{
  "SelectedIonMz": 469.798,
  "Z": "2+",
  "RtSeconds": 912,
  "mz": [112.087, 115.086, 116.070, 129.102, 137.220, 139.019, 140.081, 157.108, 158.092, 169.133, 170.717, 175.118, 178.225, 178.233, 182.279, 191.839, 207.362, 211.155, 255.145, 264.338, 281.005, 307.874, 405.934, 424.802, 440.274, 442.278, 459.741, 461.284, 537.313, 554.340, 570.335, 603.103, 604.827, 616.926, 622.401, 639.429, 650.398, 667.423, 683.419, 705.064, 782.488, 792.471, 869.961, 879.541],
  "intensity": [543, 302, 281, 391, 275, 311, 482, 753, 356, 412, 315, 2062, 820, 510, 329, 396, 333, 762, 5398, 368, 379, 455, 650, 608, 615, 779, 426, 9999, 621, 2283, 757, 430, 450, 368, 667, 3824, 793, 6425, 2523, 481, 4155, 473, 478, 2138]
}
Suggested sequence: RVLQGLPR, 99%
Molecular formula: C41H75N15O10 | Bond coverage: 7 of 7 | Taxon: Homo sapiens | Neutral mass: 937.581 Da
Annotated peaks: [(461.284, "precursor-NH3^2+"), (667.423, "b6"), (255.145, "y2-NH3"), (782.488, "y7"), (639.429, "a6"), (683.419, "y6"), (554.340, "b5"), (175.118, "y1"), (650.398, "b6-NH3"), (442.278, "y4"), (570.335, "y5"), (157.108, "y1-H2O"), (537.313, "b5-NH3"), (112.087, "Imm-R-NH3"), (158.092, "y1-NH3")]

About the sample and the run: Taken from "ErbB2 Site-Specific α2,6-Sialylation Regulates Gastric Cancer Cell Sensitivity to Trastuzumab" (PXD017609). The biological source of the sample is Homo sapiens. Conditions of this sample: material: ErbB2 immunoprecipitate, gel band. The digesting enzyme was trypsin. Which instrument and fragmentation? Orbitrap Fusion and HCD.